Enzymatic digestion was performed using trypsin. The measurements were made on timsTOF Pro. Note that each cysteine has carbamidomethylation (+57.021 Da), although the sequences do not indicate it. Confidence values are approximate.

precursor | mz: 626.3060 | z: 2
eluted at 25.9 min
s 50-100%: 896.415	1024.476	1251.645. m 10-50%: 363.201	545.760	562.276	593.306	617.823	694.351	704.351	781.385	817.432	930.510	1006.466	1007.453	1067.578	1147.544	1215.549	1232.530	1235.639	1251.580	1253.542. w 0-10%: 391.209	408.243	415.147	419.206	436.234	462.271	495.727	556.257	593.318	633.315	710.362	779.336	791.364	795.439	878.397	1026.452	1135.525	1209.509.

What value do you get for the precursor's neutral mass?
1250.597 Da; that is (m/z − 1.00728) times 2.

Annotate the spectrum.
363.201 [y3], 462.271 [y4], 593.306 [y5], 694.351 [y6], 781.385 [y7], 878.397 [y8-H2O], 896.415 [y8], 1006.466 [y9-H2O], 1007.453 [y9-NH3], 1024.476 [y9]

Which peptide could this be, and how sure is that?
NLQDSTMVTSR
Estimated probability: 99%

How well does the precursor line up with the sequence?
theoretical_mz=626.3035; error=+3.9 ppm.